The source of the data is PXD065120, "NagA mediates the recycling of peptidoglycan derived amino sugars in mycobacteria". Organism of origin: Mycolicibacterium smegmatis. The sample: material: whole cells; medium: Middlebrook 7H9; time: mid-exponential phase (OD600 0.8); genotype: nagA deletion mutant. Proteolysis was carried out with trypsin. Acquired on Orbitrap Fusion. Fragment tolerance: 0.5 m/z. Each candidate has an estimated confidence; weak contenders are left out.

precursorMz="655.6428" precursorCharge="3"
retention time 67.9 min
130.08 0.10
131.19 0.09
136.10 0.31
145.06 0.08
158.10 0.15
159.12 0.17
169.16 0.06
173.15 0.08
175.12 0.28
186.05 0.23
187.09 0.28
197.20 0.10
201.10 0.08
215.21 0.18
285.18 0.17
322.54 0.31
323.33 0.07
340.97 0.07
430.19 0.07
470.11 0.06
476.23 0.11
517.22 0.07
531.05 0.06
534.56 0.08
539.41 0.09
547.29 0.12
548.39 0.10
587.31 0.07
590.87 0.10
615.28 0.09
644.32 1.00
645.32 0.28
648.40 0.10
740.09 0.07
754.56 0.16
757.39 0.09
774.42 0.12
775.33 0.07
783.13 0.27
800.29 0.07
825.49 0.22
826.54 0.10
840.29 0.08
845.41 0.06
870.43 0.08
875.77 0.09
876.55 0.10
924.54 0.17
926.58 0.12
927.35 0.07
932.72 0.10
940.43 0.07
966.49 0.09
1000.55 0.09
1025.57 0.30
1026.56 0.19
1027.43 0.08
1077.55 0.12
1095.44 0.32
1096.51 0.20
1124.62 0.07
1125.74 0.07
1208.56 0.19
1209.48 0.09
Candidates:
1. TGYTGEHGYELLPAWDR (high, 99%)
PTMs: none; Theoretical neutral mass: 1963.9064 Da; Mass error: +0.1 ppm; Share of listed intensity explained: 42%; Cleavages seen: 8 of 16; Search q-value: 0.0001; Protein match: Aminomethyltransferase (gcvT, I7GD70)
Ion assignments:
* 175.12 = y1
* 476.23 = y3
* 547.29 = y4
* 644.32 = y5
* 322.54 = y5++
* 757.39 = y6
* 870.43 = y7
* 932.72 = y16++
* 966.49 = b9
* 1095.44 = b10
* 1208.56 = b11
* 158.10 = y1-NH3
* 539.41 = b10-H2O++
* 136.10 = immonium Y
* 645.32 = y5 isotope
* 1096.51 = b10 isotope
* 1209.48 = b11 isotope